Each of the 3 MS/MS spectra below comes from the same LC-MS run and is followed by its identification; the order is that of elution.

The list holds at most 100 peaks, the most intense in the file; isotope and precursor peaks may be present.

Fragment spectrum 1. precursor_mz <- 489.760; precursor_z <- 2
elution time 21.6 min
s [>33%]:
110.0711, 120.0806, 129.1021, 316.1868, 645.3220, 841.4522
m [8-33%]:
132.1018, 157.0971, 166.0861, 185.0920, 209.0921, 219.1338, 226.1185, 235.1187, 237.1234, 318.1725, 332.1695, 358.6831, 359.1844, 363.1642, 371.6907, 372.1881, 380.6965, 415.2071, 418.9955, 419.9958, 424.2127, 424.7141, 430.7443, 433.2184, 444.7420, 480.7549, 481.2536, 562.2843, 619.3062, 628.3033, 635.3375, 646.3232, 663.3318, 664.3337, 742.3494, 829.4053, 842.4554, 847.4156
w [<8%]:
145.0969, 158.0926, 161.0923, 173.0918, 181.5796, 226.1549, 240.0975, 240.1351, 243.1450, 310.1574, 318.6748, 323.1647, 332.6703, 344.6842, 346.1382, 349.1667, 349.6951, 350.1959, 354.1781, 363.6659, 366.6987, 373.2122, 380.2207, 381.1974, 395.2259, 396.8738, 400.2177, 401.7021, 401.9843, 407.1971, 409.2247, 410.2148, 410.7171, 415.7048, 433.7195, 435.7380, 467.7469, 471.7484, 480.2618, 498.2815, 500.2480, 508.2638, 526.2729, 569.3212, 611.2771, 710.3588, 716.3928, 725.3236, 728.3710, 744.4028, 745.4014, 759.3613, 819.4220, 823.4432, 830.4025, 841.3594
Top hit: HPRGNTPSL (99%)
PTMs: none
Calculated mass: 977.5043 Da
Bonds covered: 6 of 8
Taxon: Homo sapiens
Annotation: 110.07 [imm H] | 132.10 [y1] | 157.10 [PS-CO internal] | 185.09 [PS internal] | 219.13 [y2] | 235.12 [b2] | 316.19 [y3] | 323.16 [b6-H2O²⁺] | 332.17 [b6²⁺] | 332.67 [b6²⁺ iso1] | 371.69 [b7-H2O²⁺] | 373.21 [b3-H2O] | 380.70 [b7²⁺] | 381.20 [b7²⁺ iso1] | 415.21 [b8-H2O²⁺] | 415.70 [b8-H2O²⁺ iso1] | 424.21 [b8²⁺] | 424.71 [b8²⁺ iso1] | 480.75 [precursor-H2O²⁺] | 481.25 [precursor-H2O²⁺ iso1] | 526.27 [PRGNT internal] | 562.28 [b5] | 635.34 [a6] | 645.32 [b6-H2O] | 646.32 [b6-H2O iso1] | 663.33 [b6] | 664.33 [b6 iso1] | 744.40 [y7] | 745.40 [y7 iso1] | 819.42 [a8] | 823.44 [y8-H2O] | 829.41 [b8-H2O] | 830.40 [b8-H2O iso1] | 841.45 [y8] | 842.46 [y8 iso1] | 847.42 [b8]

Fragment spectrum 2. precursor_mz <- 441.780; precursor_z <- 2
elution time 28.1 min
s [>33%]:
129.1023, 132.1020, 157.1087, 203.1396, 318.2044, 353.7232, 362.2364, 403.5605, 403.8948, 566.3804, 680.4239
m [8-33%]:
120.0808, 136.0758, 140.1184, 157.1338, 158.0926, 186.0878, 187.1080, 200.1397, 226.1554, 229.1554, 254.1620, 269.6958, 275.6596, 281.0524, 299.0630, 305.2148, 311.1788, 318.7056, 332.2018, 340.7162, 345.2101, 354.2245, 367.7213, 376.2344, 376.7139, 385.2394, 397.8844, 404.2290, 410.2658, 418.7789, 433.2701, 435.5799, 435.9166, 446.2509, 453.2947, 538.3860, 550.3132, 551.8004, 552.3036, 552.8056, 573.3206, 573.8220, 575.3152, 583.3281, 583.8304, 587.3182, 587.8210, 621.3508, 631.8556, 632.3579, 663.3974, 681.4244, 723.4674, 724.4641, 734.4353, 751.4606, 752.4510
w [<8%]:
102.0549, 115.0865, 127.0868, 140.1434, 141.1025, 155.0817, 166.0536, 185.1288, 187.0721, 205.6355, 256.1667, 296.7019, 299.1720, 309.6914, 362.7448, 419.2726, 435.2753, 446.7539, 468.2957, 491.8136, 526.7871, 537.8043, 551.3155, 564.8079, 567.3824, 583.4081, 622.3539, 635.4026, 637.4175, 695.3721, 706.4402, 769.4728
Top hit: RPKALNAL (99%)
PTMs: none
Calculated mass: 881.5447 Da
Bonds covered: 5 of 7
Taxon: Homo sapiens
Annotation: 132.10 [y1] | 185.13 [y2-H2O] | 203.14 [y2] | 254.16 [b2] | 299.17 [y3-H2O] | 332.20 [b6-NH3²⁺] | 340.72 [b6²⁺] | 367.72 [b7-NH3²⁺] | 376.23 [b7²⁺] | 433.27 [precursor-NH3²⁺] | 453.29 [b4] | 538.39 [a5] | 566.38 [b5] | 567.38 [b5 iso1] | 663.40 [b6-NH3] | 680.42 [b6] | 681.42 [b6 iso1] | 723.47 [a7] | 724.46 [a7 iso1] | 734.44 [b7-NH3] | 751.46 [b7]

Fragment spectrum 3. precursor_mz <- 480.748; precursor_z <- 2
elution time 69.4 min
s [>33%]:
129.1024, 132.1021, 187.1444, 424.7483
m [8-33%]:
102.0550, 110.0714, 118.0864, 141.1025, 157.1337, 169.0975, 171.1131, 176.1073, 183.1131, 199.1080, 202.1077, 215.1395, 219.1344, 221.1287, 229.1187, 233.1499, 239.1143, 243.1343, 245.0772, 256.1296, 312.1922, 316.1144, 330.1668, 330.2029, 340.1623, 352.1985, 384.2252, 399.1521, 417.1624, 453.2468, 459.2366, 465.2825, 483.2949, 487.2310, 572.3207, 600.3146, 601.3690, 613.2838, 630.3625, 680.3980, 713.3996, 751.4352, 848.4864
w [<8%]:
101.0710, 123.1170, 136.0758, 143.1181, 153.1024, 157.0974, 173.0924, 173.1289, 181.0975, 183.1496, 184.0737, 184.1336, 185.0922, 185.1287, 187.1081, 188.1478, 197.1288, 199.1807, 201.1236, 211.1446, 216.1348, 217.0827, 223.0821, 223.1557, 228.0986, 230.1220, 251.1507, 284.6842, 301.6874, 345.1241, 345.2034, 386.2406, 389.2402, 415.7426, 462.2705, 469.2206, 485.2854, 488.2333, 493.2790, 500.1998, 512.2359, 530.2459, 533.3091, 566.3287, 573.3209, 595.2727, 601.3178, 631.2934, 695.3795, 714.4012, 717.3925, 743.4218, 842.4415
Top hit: TLDEATPTL (99%)
PTMs: none
Calculated mass: 959.4811 Da
Bonds covered: 6 of 8
Taxon: Homo sapiens
Annotation: 102.06 [imm E] | 132.10 [y1] | 187.14 [a2] | 188.15 [a2 iso1] | 197.13 [b2-H2O] | 215.14 [b2] | 233.15 [y2] | 312.19 [y3-H2O] | 316.11 [DEA internal] | 330.17 [b3] | 330.20 [y3] | 417.16 [DEAT internal] | 512.24 [b5-H2O] | 530.25 [b5] | 613.28 [b6-H2O] | 631.29 [b6]

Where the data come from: The origin of the sample is Homo sapiens. Recorded for this sample: clinical group: metastatic ovarian cancer; extract: HLA class I immunopeptidome. No protease digestion was performed before the peptides were measured. The fragmentation method was HCD, and the measurements were made on Orbitrap Eclipse.